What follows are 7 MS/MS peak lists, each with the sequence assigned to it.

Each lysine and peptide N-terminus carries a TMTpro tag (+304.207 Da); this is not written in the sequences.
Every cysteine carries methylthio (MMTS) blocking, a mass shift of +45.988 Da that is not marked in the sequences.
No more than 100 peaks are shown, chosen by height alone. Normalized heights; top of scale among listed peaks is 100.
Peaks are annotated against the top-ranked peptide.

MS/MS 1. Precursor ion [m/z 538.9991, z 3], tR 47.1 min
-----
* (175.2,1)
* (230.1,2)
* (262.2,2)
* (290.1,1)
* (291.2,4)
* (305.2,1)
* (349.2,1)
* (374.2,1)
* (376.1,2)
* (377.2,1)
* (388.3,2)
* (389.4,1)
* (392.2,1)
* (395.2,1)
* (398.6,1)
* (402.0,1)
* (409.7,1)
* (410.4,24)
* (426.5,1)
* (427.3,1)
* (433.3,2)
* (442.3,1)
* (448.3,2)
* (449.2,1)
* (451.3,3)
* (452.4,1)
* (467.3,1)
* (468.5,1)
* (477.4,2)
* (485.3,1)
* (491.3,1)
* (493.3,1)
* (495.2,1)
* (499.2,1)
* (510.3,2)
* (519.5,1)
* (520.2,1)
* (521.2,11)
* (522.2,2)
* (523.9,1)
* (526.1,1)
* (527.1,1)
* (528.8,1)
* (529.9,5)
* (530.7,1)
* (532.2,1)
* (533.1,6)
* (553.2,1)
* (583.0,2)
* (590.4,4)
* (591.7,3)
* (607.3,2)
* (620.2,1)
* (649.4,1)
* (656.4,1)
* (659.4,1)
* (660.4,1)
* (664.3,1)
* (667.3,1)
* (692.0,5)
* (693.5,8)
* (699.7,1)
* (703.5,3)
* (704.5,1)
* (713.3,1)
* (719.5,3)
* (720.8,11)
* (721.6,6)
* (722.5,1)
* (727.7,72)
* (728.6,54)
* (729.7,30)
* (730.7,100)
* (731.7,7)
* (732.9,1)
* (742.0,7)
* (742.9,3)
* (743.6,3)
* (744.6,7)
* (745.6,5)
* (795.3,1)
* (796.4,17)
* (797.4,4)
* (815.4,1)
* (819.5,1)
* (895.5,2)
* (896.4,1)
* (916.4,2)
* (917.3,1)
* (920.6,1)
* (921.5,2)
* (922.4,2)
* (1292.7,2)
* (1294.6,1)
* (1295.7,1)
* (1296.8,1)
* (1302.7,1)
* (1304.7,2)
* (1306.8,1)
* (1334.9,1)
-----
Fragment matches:
410.4 y4(2+)
796.4 b4
720.8 b7(2+) or y3
533.1 prec-H2O(3+)
797.4 b4+i
590.4 y2-NH3
703.5 y3-NH3
591.7 y7(2+)
607.3 y2
895.5 b5
433.3 b1
704.5 y3-NH3+i
896.4 b5+i
Likeliest peptide: QSFEVLKR (confidence 90%)
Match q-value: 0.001
Source protein: Ribosomal RNA processing protein 1 homolog B (RRP1B, Q14684)
Protein positions: 127-134

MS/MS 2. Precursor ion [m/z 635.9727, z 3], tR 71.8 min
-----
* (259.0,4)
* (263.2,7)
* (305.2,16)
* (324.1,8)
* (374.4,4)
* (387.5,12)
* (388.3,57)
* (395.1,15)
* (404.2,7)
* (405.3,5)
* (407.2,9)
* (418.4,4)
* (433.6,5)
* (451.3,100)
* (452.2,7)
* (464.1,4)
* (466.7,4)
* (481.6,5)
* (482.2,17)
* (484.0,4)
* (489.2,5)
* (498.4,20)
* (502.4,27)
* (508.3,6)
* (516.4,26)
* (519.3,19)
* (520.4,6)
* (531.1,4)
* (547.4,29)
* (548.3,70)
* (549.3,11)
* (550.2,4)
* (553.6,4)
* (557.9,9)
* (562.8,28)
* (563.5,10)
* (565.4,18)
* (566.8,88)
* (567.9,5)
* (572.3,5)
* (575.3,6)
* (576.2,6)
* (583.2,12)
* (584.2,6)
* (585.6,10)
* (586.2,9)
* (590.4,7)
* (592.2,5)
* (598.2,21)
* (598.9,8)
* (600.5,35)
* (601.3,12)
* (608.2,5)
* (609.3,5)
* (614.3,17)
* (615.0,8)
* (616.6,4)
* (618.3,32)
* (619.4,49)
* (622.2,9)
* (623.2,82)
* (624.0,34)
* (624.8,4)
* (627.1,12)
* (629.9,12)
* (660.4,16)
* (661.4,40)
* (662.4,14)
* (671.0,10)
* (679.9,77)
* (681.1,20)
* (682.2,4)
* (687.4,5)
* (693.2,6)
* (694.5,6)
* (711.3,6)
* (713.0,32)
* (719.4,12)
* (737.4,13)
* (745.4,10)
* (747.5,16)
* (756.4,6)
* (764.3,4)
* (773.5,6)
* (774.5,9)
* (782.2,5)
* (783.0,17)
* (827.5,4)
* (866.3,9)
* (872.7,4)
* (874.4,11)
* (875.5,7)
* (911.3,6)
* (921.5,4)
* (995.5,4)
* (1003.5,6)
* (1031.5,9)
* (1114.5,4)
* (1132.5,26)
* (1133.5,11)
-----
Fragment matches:
713.0 b10(2+)
562.8 b7(2+)
598.2 b8(2+)
519.3 b2
783.0 b12-H2O(2+)
482.2 y4
747.5 b11-H2O(2+)
395.1 y3
583.2 y5
719.4 b4
866.3 b13(2+) or b5
324.1 y2
590.4 b3
520.4 b2+i
711.3 y6
911.3 y8
584.2 y5+i
782.2 y7
418.4 b1
995.5 b6
Likeliest peptide: LTAEFEEAQTSACR (confidence 90%)
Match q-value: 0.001
Source protein: Ribosome-binding protein 1 (RRBP1, Q9P2E9)
Protein positions: 1311-1324

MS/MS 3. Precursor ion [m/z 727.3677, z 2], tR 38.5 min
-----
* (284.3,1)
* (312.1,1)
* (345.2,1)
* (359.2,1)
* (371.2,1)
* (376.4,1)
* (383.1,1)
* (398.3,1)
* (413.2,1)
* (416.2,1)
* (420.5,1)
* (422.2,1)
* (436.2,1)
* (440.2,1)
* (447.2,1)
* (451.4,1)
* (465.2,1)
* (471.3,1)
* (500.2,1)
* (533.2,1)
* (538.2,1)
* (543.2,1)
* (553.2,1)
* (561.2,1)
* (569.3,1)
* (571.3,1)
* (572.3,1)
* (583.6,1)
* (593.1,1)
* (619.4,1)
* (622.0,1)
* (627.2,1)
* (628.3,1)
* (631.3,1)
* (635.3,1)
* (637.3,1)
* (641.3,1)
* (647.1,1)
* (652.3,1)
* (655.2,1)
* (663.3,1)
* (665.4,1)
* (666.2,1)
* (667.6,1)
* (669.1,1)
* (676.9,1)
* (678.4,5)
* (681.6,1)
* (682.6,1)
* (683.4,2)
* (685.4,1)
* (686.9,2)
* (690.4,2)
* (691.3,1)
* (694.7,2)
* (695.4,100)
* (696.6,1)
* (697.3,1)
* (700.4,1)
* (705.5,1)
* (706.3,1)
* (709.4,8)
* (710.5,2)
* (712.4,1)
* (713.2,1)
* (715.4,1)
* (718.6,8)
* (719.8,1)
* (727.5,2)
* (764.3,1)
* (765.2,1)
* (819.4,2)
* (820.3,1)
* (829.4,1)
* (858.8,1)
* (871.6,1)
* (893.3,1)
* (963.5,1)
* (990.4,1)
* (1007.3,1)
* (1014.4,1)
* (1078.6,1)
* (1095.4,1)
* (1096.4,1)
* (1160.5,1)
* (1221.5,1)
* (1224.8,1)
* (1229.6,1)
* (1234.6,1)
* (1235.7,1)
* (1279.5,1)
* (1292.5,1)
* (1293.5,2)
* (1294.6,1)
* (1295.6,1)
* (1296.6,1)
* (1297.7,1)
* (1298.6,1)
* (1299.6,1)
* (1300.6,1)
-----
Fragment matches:
718.6 prec-H2O(2+)
819.4 b5
820.3 b5+i
Likeliest peptide: AANEEM(+15.99)EALR (confidence 90%)
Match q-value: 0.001
Source protein: Disks large homolog 5 (DLG5, Q8TDM6)
Protein positions: 469-478

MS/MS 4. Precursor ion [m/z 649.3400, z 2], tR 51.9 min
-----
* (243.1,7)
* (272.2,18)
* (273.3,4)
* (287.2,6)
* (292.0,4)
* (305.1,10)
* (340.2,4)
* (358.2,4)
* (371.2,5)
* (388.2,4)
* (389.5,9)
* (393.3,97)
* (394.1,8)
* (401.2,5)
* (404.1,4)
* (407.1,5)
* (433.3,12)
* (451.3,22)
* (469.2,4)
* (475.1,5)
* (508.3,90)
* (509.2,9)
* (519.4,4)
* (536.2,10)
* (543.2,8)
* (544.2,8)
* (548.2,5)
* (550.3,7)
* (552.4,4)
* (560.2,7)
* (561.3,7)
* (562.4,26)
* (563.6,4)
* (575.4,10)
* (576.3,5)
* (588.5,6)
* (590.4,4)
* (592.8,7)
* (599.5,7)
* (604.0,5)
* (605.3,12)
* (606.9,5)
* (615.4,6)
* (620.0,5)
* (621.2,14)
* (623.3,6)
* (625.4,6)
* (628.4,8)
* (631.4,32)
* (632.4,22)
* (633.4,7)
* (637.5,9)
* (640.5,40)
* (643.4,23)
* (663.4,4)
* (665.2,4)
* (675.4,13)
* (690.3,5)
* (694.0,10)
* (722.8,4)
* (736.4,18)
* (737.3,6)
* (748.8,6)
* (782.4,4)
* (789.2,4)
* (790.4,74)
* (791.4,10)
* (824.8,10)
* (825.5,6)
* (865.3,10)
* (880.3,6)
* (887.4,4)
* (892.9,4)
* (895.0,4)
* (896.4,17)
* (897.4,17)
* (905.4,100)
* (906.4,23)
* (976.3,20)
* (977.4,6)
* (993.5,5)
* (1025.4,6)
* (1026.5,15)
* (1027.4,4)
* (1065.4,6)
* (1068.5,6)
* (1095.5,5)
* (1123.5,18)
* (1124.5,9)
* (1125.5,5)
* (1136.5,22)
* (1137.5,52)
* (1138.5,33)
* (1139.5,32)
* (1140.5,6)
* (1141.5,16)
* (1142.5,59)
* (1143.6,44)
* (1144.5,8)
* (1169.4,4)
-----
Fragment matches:
905.4 b5
393.3 y3
508.3 y4
790.4 b4
640.5 prec-H2O(2+)
562.4 b2
906.4 b5+i
1123.5 b7
736.4 y6
675.4 b3
433.3 b1
605.3 y5-H2O
305.1 y2-NH3
865.3 y7
791.4 b4+i
1124.5 b7+i
509.2 y4+i
394.1 y3+i
623.3 y5
737.3 y6+i
1095.5 a7
887.4 b5-H2O
Likeliest peptide: QELDDAFR (confidence 99%)
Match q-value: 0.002
Source protein: Serine/threonine-protein kinase MRCK alpha (CDC42BPA, Q5VT25)
Protein positions: 521-528

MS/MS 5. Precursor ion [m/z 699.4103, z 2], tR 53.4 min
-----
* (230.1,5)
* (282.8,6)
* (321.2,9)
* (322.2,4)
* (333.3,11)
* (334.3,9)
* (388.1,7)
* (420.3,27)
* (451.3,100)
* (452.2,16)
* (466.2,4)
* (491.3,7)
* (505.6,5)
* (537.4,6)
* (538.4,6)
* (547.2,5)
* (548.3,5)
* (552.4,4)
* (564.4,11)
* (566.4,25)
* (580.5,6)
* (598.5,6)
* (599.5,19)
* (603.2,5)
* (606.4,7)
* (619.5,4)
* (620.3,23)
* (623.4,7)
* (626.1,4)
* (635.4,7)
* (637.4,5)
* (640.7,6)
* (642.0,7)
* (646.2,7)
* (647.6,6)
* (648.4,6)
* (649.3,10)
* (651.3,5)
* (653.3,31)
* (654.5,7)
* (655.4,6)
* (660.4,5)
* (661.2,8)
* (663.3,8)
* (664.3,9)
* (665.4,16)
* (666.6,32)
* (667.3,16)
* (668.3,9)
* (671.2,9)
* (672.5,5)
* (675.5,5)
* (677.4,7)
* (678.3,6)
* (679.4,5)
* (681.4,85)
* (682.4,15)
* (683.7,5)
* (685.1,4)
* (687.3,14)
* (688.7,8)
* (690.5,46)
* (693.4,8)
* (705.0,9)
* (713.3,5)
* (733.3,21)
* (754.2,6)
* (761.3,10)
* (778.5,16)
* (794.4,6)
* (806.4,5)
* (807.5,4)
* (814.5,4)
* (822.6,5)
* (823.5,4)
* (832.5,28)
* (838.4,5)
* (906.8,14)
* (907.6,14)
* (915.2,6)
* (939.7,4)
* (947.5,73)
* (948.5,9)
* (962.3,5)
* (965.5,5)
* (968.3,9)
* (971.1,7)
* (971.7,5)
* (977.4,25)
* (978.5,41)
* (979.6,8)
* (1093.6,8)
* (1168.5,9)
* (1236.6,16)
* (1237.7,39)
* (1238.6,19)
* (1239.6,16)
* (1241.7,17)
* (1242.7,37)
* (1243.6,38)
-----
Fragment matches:
451.3 y1
947.5 b6
690.5 prec-H2O(2+)
978.5 y6
832.5 b5
420.3 b1
566.4 y2
620.3 b3
733.3 b4
452.2 y1+i
665.4 y3
778.5 y4
907.6 y5
948.5 b6+i
979.6 y6+i
491.3 b2
814.5 b5-H2O
Likeliest peptide: DAELVDK (confidence 99%)
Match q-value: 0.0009

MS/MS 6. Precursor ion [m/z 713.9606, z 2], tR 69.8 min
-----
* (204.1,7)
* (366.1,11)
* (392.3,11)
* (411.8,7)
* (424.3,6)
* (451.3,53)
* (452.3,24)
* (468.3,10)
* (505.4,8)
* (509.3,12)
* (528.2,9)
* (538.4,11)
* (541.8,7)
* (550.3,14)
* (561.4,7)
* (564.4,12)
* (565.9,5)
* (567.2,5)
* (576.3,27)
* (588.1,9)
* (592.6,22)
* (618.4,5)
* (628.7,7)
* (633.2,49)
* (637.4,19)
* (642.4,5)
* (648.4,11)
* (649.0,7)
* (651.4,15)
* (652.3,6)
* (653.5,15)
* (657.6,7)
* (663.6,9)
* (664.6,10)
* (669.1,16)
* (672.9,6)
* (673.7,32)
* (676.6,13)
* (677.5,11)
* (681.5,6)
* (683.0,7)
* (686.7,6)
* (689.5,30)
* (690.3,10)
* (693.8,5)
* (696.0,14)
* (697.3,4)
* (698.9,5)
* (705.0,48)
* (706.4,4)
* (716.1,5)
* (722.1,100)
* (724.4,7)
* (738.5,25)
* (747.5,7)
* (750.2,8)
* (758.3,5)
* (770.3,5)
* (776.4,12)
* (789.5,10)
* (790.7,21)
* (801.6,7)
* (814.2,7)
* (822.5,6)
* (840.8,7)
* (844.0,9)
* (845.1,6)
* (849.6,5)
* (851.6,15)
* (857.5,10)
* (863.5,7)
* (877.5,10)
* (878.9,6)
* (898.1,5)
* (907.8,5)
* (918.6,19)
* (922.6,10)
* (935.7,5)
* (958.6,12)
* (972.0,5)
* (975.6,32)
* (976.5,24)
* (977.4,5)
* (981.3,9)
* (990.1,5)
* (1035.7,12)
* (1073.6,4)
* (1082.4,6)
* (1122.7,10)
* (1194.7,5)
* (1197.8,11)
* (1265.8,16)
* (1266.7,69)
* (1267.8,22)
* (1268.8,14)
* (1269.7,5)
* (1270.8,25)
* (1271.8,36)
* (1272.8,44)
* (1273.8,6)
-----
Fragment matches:
451.3 y1
705.0 prec-H2O(2+)
689.5 b4
576.3 b3
738.5 y4
851.6 y5
651.4 y3
564.4 y2
776.4 b5
958.6 b7-H2O
1035.7 y7
392.3 b1
922.6 y6
505.4 b2
863.5 b6
652.3 y3+i
Likeliest peptide: SLALSSLK (confidence 99%)
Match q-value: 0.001
Source protein: Unconventional myosin-IXa (MYO9A, B2RTY4)
Protein positions: 2397-2404

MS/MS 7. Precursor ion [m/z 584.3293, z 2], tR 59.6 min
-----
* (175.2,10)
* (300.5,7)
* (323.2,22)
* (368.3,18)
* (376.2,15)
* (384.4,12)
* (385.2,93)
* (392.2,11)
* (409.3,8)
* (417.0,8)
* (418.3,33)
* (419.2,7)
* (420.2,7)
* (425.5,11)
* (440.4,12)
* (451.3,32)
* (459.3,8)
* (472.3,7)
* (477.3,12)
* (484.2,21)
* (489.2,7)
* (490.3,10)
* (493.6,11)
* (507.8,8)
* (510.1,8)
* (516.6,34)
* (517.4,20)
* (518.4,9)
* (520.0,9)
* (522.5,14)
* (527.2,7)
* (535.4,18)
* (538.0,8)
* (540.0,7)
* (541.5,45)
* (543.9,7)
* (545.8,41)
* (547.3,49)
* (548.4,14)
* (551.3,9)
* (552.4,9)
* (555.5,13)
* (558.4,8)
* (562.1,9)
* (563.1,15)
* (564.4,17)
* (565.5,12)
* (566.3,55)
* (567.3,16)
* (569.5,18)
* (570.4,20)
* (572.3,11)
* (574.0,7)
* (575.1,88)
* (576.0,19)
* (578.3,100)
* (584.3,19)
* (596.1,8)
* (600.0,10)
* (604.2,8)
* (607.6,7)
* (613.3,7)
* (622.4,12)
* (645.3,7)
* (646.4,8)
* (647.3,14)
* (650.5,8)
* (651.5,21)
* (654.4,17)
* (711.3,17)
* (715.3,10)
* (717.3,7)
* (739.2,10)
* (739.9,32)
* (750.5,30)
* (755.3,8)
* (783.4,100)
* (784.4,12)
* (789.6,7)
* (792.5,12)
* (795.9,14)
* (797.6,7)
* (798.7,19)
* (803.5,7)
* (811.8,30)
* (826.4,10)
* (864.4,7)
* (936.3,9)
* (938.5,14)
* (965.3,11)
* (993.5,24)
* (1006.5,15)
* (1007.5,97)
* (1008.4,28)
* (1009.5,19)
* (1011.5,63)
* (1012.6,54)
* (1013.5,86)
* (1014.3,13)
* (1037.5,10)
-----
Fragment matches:
783.4 b4
385.2 y3
575.1 prec-H2O(2+)
993.5 b6
323.2 y5(2+)
368.3 y3-NH3
654.4 b3
376.2 b1
792.5 y6
784.4 b4+i
175.2 y1
645.3 y5
Likeliest peptide: AFMEPLR (confidence 85%); other (confidence 15%)
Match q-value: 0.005
Source protein: Probable JmjC domain-containing histone demethylation protein 2C (JMJD1C, Q15652)
Protein positions: 962-968

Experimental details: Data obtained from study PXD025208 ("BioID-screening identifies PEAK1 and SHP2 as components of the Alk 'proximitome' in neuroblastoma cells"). This sample is of Homo sapiens origin. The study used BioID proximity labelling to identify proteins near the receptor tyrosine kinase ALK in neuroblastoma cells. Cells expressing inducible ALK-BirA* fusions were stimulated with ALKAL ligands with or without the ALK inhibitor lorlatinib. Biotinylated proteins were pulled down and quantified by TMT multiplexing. The sample: strain: neuroblastoma cell line expressing inducible ALK-BirA*; material: cells; extract: streptavidin pull-down of biotinylated proteins. The peptides result from digestion with trypsin. Acquired on Orbitrap Fusion Lumos with CID. Fragments were measured at unit resolution, so match them within 0.5 m/z.